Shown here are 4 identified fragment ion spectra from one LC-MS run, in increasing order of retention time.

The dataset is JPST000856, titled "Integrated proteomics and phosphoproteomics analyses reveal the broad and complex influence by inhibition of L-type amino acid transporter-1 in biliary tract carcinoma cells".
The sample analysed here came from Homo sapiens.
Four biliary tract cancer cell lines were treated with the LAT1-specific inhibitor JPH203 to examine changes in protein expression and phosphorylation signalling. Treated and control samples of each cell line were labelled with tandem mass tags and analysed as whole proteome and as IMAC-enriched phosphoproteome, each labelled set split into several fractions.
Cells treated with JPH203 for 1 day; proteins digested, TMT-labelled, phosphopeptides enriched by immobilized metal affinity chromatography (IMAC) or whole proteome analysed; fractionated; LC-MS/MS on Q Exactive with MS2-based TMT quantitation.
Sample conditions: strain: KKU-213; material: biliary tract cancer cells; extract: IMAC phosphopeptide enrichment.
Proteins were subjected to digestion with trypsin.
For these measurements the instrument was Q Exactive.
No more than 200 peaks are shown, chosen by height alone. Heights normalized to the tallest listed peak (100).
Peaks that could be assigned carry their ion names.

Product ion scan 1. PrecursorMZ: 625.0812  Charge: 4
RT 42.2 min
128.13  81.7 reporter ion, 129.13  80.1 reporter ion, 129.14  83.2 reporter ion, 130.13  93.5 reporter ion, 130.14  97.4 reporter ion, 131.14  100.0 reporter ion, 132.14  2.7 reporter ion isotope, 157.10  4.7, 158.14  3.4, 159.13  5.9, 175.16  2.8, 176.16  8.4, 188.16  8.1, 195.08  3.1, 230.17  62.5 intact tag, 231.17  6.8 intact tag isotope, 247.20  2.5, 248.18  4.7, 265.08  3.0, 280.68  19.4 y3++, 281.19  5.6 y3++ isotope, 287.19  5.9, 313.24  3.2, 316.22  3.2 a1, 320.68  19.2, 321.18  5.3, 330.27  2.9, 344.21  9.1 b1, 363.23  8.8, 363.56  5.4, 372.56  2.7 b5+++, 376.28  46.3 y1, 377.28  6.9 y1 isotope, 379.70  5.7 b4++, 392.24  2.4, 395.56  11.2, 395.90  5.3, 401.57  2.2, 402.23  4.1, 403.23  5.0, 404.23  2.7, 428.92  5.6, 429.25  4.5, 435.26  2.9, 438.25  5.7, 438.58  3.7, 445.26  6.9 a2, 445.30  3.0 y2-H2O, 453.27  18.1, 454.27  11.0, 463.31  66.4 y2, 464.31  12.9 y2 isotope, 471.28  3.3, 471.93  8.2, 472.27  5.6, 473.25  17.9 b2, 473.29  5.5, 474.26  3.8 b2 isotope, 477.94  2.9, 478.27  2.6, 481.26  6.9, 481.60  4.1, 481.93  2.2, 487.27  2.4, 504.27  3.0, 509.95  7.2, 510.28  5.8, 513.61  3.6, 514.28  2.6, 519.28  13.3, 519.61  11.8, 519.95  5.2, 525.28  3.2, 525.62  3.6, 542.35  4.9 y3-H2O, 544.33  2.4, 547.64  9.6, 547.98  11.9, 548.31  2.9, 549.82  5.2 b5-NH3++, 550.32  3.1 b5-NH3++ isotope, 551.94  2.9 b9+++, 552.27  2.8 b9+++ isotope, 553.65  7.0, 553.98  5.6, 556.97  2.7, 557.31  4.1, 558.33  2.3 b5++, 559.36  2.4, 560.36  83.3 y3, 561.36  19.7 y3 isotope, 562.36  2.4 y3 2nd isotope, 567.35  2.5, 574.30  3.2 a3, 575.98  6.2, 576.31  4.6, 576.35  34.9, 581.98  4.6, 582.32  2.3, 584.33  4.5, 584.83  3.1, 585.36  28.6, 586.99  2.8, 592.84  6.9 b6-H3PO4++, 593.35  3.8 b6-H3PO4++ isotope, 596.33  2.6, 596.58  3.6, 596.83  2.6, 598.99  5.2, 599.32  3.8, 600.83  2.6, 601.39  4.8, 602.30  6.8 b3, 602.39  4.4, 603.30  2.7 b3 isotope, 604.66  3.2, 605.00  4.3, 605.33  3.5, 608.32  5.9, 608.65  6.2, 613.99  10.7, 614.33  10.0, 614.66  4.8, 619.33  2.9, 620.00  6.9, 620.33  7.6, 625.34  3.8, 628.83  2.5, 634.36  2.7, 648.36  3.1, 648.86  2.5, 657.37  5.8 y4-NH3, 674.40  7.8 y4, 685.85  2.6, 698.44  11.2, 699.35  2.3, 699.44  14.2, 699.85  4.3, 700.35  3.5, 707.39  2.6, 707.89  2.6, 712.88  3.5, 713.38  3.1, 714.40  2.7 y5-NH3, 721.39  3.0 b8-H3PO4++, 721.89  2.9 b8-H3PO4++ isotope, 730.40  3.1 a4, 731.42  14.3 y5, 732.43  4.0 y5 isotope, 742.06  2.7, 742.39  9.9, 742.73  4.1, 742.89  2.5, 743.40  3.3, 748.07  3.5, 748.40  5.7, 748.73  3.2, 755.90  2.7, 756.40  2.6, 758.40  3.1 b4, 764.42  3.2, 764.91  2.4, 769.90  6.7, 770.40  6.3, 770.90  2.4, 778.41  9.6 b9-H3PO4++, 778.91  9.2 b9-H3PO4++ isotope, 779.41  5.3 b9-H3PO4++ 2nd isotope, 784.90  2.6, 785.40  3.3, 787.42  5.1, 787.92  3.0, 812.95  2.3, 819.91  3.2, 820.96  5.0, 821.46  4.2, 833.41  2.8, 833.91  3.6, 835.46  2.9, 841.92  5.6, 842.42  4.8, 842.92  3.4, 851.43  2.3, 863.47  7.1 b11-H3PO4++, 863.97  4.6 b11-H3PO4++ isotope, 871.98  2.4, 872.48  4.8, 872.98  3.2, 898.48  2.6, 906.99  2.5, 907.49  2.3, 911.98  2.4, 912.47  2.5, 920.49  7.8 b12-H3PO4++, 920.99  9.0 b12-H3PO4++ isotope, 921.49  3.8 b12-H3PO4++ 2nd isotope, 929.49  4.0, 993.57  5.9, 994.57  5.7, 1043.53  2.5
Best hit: (tmt)-NEERK(tmt)S(ph)QENLGNPSK(tmt) (almost certain)
Modified residues: a TMT 6/10/11-plex tag on the N-terminus, a TMT 6/10/11-plex tag on K5, phosphorylation on S6 and a TMT 6/10/11-plex tag on K15
Protein: Protein FAM234A (FAM234A, Q9H0X4)

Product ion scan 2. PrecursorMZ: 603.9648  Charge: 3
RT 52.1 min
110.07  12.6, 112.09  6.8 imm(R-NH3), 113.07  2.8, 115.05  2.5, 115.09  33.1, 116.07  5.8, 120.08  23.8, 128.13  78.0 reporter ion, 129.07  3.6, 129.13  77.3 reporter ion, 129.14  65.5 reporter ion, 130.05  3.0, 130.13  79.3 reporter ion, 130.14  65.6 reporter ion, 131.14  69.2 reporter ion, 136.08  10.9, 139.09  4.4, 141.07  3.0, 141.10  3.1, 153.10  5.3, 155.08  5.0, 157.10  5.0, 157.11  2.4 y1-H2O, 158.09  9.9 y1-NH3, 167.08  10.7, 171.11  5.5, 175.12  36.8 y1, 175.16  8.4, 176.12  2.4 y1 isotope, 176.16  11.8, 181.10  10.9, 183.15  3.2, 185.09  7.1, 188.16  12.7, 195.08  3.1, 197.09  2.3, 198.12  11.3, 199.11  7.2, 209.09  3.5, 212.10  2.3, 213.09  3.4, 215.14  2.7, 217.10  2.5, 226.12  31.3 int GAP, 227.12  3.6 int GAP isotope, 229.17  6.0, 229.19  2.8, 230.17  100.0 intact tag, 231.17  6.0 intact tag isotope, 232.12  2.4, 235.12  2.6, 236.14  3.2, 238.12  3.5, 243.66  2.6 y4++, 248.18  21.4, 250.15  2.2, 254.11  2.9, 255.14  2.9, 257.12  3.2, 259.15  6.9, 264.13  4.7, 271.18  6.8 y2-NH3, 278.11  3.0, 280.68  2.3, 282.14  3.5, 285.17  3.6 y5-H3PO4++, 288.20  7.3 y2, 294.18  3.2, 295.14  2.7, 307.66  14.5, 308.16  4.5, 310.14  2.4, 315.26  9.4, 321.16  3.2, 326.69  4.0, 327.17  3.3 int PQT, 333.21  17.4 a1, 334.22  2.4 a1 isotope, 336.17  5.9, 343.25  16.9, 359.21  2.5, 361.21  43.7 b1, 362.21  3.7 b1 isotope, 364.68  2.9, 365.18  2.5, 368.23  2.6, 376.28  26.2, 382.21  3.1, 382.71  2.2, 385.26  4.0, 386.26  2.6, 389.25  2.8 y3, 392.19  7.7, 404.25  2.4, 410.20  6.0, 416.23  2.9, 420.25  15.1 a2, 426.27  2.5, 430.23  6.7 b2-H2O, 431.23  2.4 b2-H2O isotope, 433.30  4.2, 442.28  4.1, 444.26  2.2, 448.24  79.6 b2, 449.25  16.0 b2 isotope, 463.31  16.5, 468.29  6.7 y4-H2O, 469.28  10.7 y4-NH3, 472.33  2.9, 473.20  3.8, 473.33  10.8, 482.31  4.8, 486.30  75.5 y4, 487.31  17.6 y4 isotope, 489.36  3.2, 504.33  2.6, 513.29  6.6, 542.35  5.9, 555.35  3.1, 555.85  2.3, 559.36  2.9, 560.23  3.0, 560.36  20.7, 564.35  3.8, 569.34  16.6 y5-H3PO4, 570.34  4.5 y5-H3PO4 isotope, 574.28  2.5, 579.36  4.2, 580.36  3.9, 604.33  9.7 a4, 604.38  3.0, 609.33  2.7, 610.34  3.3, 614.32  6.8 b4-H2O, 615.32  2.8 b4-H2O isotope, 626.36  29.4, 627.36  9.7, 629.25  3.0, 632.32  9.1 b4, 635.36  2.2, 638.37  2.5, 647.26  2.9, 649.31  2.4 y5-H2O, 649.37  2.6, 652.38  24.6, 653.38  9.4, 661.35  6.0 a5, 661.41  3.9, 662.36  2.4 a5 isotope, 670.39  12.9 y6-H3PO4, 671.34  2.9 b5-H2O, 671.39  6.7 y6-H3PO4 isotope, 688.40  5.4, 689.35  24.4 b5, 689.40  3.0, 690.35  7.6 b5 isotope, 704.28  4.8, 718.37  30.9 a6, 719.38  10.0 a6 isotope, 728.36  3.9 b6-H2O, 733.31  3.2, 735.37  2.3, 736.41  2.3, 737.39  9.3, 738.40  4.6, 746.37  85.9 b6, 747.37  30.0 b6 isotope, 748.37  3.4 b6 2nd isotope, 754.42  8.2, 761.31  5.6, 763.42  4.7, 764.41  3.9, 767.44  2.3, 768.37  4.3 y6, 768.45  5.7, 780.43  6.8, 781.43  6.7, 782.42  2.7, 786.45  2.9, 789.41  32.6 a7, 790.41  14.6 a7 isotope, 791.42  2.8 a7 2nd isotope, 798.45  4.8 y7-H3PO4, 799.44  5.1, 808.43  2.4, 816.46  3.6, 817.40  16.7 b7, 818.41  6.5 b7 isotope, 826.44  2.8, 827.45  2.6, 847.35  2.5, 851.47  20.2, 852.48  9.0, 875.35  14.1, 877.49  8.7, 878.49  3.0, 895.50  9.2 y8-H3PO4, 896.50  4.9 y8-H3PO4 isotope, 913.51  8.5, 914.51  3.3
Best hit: (tmt)-MSPSGGAPQTT(ph)PTLR (almost certain)
Modified residues: a TMT 6/10/11-plex tag on the N-terminus and phosphorylation on T11
Protein: Uncharacterized protein KIAA1671 (KIAA1671, Q9BY89)

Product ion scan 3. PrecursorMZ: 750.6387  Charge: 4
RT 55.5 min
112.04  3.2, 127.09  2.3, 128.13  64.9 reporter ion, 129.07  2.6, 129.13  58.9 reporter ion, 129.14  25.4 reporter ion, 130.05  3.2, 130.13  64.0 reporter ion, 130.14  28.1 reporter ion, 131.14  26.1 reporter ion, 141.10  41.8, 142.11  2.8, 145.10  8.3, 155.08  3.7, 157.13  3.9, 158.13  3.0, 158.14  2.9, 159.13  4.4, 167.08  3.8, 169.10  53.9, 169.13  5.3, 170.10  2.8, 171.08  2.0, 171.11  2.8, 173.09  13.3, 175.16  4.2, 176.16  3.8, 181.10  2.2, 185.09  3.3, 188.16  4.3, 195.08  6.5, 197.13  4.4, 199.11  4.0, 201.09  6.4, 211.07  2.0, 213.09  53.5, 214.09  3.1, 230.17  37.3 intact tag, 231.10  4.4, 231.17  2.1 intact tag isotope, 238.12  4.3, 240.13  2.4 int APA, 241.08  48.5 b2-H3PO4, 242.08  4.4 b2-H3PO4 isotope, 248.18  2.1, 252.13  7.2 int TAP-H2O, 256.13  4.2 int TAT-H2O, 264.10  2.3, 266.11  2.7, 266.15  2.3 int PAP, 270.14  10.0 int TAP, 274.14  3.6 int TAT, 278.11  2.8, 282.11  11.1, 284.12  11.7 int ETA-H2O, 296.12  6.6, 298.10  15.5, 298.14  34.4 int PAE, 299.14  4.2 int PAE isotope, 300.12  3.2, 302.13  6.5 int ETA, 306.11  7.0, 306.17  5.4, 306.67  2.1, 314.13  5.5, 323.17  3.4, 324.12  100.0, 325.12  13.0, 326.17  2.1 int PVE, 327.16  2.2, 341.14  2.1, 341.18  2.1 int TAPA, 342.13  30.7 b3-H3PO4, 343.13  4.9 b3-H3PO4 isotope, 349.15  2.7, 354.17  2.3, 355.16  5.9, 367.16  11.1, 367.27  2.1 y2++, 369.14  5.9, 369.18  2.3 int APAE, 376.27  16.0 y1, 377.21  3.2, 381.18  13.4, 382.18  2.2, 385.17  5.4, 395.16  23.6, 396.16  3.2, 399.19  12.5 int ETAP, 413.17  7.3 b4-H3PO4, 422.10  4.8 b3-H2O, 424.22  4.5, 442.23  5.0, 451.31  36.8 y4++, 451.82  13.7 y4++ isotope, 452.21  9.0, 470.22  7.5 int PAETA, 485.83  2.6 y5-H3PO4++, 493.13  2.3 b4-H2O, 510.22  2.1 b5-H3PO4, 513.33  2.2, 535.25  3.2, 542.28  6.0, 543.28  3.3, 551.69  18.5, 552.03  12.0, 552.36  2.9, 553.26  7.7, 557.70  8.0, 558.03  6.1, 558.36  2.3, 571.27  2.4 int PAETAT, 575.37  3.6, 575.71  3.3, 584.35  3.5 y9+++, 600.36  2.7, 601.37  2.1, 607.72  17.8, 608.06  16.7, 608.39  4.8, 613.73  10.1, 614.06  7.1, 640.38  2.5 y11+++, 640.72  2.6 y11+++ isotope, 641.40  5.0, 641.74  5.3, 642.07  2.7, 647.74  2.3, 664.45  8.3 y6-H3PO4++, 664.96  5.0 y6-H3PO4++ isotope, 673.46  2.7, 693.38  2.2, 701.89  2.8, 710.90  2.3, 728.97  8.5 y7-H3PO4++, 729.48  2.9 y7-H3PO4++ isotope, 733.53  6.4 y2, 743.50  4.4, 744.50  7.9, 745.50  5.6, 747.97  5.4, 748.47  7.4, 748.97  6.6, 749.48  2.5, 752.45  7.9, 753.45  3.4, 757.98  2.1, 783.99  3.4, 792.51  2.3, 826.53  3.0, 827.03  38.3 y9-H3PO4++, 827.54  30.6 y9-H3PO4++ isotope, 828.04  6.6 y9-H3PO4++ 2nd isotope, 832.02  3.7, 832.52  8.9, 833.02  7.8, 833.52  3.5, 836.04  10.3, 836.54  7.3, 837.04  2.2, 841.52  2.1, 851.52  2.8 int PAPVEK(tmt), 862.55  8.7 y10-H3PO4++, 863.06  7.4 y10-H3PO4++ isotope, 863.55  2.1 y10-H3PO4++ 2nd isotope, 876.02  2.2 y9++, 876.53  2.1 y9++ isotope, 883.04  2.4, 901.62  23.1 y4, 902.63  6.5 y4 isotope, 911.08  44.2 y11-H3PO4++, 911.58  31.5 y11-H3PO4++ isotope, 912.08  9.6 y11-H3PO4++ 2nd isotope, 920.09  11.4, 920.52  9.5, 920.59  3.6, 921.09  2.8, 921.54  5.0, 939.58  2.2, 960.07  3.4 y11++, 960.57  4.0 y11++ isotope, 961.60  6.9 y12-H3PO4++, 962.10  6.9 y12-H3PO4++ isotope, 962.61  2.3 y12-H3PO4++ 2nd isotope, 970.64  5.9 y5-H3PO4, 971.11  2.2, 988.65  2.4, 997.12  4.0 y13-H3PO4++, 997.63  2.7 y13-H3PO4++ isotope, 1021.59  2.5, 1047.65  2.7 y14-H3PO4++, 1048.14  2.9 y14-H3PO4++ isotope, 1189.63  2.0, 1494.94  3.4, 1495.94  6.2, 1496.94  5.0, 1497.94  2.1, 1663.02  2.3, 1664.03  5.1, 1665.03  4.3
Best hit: (ac)-S(ph)ETAPAETATPAPVEK(tmt)S(ph)PAK(tmt)K(tmt) (highly likely); else (ac)-SET(ph)APAETATPAPVEK(tmt)S(ph)PAK(tmt)K(tmt) (less likely)
Localization is not certain.
Modified residues: acetylation on the N-terminus, phosphorylation on S1, a TMT 6/10/11-plex tag on K16, phosphorylation on S17, a TMT 6/10/11-plex tag on K20 and a TMT 6/10/11-plex tag on K21
Protein: Histone H1.5 (H1-5, P16401)

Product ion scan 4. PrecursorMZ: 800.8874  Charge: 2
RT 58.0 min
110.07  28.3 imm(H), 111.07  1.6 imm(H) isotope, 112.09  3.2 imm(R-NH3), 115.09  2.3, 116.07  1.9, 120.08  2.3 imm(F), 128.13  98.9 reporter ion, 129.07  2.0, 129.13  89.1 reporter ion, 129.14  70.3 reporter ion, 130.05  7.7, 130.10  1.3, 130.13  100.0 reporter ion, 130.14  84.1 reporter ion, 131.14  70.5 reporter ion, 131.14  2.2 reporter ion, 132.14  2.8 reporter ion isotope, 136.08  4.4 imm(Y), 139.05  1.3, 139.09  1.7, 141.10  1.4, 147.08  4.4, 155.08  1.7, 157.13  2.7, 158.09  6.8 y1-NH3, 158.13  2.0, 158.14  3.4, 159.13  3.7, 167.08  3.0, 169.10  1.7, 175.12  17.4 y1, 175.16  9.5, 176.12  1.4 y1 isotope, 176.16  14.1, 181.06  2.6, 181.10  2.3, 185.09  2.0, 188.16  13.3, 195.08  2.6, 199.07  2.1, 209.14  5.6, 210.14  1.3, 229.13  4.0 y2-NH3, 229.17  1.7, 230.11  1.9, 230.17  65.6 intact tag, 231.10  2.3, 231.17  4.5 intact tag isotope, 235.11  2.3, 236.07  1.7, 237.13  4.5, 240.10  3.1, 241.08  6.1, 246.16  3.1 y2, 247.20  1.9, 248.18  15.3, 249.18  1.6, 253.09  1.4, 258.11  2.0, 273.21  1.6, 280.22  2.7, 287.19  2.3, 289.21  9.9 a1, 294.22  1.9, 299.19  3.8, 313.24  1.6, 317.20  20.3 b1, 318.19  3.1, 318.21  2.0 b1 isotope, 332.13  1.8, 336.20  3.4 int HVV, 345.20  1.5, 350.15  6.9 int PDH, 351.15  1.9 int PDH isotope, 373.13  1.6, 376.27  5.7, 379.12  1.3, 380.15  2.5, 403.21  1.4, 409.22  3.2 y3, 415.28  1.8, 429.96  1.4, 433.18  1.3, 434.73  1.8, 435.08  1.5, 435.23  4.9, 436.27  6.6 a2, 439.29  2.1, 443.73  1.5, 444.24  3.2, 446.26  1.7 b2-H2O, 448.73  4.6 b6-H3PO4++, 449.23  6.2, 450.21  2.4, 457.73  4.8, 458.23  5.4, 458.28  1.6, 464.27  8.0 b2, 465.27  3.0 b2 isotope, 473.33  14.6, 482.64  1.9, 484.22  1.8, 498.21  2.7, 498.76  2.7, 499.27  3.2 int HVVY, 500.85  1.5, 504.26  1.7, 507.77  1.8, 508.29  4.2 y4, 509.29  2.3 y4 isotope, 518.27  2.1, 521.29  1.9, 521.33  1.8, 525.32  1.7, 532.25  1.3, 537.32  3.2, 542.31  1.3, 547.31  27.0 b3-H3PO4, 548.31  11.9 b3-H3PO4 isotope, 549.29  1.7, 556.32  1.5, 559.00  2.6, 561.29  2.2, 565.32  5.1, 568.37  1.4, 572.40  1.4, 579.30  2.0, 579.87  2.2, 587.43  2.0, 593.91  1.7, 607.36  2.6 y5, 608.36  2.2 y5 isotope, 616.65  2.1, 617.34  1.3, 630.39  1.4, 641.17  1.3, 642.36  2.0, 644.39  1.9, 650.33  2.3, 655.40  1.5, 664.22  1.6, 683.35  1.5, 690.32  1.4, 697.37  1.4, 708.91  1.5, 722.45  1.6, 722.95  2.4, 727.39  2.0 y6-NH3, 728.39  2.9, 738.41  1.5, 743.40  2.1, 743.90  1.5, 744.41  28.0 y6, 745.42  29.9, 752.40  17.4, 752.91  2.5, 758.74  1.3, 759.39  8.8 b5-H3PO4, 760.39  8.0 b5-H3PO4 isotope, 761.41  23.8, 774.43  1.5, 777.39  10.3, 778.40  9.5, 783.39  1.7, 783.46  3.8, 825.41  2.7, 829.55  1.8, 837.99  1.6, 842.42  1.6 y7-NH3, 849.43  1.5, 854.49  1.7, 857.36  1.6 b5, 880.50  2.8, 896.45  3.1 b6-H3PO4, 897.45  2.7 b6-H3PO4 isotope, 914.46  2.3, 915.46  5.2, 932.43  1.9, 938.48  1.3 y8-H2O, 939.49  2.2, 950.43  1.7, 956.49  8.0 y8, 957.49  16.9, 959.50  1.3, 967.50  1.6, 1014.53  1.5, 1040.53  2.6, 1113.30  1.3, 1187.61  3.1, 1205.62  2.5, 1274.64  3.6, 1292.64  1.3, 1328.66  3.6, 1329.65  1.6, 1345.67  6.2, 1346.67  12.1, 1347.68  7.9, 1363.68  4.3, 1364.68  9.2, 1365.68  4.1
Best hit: (tmt)-SFT(ph)PDHVVYAR (almost certain)
Modified residues: a TMT 6/10/11-plex tag on the N-terminus and phosphorylation on T3
Protein: Caveolae-associated protein 1 (CAVIN1, Q6NZI2)